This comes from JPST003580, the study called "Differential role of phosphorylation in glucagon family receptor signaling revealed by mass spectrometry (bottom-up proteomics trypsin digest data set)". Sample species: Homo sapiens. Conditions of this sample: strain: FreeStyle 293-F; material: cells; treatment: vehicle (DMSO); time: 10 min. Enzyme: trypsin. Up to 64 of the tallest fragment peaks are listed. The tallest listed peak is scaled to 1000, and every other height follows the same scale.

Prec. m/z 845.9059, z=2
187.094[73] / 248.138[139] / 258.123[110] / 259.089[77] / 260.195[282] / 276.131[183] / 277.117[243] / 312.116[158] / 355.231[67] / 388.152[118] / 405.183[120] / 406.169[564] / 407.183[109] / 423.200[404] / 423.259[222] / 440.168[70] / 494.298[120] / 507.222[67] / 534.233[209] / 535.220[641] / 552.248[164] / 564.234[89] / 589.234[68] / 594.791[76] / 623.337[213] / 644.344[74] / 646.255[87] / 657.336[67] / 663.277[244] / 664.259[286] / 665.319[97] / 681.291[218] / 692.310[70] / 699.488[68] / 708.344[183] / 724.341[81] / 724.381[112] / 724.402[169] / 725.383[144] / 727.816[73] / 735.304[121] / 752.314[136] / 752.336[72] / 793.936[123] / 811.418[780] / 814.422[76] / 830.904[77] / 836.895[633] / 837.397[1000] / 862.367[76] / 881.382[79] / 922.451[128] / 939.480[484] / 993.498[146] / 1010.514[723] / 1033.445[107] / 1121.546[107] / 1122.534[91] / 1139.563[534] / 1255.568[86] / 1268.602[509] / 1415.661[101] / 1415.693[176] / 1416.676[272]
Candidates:
* QFFEEAQSTEAYLK - almost certain, 99%
Modified residues: none; Elemental formula: C77H111N17O26; Explained intensity: 77%; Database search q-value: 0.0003; From protein: Desmoplakin (DSP, P15924); Organism: Homo sapiens; Specificity: one end was not made by the enzyme; Order not shown by the fragments: Q1-F2, L13-K14
Annotation:
* 260.195 = y2
* 423.259 = y3
* 494.298 = y4
* 623.337 = y5
* 724.381 = y6
* 811.418 = y7
* 939.480 = y8
* 1010.514 = y9
* 1139.563 = y10
* 1268.602 = y11
* 1415.661 = y12
* 708.344 = y12(2+)
* 276.131 = b2
* 423.200 = b3
* 552.248 = b4
* 681.291 = b5
* 752.314 = b6
* 922.451 = y8-17
* 993.498 = y9-17
* 1121.546 = y10-18
* 1122.534 = y10-17
* 258.123 = b2-18
* 406.169 = b3-17
* 534.233 = b4-18
* 535.220 = b4-17
* 663.277 = b5-18
* 664.259 = b5-17
* 735.304 = b6-17
* 862.367 = b7-18
* 248.138 = a2
* 836.895 = p-18(2+)
* 837.397 = p-17(2+)
* 277.117 = internal-FE